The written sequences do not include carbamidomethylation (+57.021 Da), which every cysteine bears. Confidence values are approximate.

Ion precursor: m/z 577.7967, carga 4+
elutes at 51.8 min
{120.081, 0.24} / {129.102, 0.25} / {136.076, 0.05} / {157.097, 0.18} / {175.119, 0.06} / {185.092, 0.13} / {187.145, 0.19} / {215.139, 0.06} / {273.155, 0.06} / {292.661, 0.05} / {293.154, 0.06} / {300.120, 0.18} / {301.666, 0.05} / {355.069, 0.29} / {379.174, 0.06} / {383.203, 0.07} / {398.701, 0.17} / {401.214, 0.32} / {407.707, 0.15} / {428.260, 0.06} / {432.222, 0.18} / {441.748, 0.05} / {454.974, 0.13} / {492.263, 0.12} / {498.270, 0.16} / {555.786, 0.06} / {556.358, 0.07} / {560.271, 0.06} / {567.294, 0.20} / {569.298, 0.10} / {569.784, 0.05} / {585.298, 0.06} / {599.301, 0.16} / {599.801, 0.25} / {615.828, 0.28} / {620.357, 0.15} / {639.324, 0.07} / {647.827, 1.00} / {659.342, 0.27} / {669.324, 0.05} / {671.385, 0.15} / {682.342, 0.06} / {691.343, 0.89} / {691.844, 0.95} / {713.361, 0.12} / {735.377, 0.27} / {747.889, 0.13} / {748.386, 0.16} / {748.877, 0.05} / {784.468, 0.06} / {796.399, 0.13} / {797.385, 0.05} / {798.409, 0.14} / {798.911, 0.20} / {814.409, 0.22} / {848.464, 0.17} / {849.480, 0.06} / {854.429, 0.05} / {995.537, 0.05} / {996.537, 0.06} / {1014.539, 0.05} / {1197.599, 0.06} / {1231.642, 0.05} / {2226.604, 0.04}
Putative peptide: SGKQPSQTLSPSDFLDKLM[Oxidation]GR (very strong)
Elemental formula: C98H162N28O34S | Theoretical neutral mass: 2307.1529 Da | Protein: Glycine receptor subunit alpha-2 (GLRA2, P23416) | Taxon: Homo sapiens
Annotated peaks: {"immonium F": 120.081, "internal-PS-CO": 157.097, "y(1)": 175.119, "internal-PS": 185.092, "internal-TL-CO": 187.145, "internal-TL": 215.139, "b(3)": 273.155, "b(6)(2+)": 293.154, "internal-PSD": 300.120, "y(3)": 379.174, "b(4)-H2O": 383.203, "b(8)-H2O(2+)": 398.701, "b(4)": 401.214, "b(8)(2+)": 407.707, "y(4)-CH4SO": 428.260, "y(11)(3+)": 432.222, "y(4)": 492.263, "b(5)": 498.270, "y(9)(2+)": 555.786, "y(5)-CH4SO": 556.358, "internal-PSDFL": 560.271, "b(6)-H2O": 567.294, "b(6)": 585.298, "y(10)(2+)": 599.301, "b(12)(2+)": 599.801, "y(11)-CH4SO(2+)": 615.828, "y(5)": 620.357, "y(11)-NH3(2+)": 639.324, "y(11)(2+)": 647.827, "y(12)-CH4SO(2+)": 659.342, "y(6)-CH4SO": 671.385, "y(12)-H2O(2+)": 682.342, "y(12)(2+)": 691.343, "y(12)(2+)+i": 691.844, "b(7)": 713.361, "y(6)": 735.377, "y(13)(2+)": 747.889, "y(13)(2+)+i": 748.386, "y(7)-CH4SO": 784.468, "b(8)-H2O": 796.399, "b(8)-NH3": 797.385, "y(14)(2+)": 798.409, "y(14)(2+)+i": 798.911, "b(8)": 814.409, "y(7)": 848.464, "y(8)": 995.537, "y(8)+i": 996.537, "b(10)": 1014.539, "y(10)": 1197.599}

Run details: The specimen is from Homo sapiens. The protein sample was treated with trypsin for digestion. Precursor fragmentation: HCD.